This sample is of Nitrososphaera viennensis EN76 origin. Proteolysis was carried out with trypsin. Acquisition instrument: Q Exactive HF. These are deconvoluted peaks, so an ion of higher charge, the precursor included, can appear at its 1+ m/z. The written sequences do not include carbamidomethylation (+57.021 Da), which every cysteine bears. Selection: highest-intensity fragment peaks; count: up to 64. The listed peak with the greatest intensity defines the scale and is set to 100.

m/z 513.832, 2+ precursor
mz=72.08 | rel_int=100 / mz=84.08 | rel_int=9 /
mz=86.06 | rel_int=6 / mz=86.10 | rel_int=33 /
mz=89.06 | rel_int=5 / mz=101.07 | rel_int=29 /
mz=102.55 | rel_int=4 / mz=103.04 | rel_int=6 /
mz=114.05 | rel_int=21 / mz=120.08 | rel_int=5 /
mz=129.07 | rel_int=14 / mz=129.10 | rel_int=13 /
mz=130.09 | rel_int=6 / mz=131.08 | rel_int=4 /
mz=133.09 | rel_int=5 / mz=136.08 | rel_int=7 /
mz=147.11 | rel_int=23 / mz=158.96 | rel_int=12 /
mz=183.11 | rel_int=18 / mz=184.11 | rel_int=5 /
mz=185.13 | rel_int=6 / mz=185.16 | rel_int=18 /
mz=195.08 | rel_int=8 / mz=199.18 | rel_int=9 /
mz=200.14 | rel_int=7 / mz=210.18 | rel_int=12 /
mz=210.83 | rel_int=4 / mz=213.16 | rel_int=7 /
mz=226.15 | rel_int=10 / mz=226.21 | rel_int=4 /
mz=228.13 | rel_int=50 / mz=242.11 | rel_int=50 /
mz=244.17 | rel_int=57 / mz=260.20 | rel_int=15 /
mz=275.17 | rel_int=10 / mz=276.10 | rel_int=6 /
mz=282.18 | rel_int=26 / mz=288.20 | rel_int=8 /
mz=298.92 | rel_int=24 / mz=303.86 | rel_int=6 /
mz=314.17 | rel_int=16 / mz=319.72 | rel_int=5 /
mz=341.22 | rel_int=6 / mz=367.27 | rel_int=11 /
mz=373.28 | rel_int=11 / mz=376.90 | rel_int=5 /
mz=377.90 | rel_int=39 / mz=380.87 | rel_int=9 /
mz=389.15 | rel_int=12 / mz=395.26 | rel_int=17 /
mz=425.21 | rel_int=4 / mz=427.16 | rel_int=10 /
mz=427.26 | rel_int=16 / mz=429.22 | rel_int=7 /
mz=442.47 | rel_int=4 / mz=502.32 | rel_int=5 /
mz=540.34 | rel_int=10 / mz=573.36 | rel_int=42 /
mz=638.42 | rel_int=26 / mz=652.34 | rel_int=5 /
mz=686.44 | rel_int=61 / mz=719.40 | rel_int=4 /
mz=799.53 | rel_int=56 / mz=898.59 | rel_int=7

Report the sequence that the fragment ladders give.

The uncharged mass of the precursor at m/z 513.832 (2+) is 1025.649 Da.

With water plus a proton (19.018) as the starting point, the y ladder from the C-terminus reads:
y1 147.11: +128.09 = K
y2 260.20: +113.09 = L/I
y3 373.28: +113.08 = L/I
y4 502.32: +129.04 = E
y5 573.36: +71.04 = A
y6 686.44: +113.08 = L/I
y7 799.53: +113.09 = L/I
y8 898.59: +99.06 = V
Delta (MH+ - last y): 128.07 = a gap consistent with Q, or A + G

Here is the b series, read from the N-terminus and starting from a proton (1.007):
b(n) 129.07: +128.06 = a gap consistent with Q, or A + G
b(n) 228.13: +99.06 = V
b(n) 341.22: +113.09 = L/I

Reading, N- to C-terminus: [gap 128.06]VLLAELLK (unresolved stretches are given as masses). Read L as L or I.

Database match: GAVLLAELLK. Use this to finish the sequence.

128.06 = GA (calculated 128.059)
Calculated mass 1025.648 Da; observed 1025.649 Da.

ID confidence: near certain, 99%
Interpreted peaks: 72.08 = V immonium, 84.08 = K-NH3 immonium, 86.10 = L/I immonium, 101.07 = a2, 129.07 = b2, 129.10 = y1-H2O, 130.09 = y1-NH3, 147.11 = y1, 185.13 = internal LA, 185.16 = internal VL-CO, 200.14 = a3, 213.16 = internal VL, 228.13 = b3, 260.20 = y2, 314.17 = internal LAE, 341.22 = b4, 373.28 = y3, 427.26 = internal LLAE, 502.32 = y4, 573.36 = y5, 686.44 = y6, 799.53 = y7, 898.59 = y8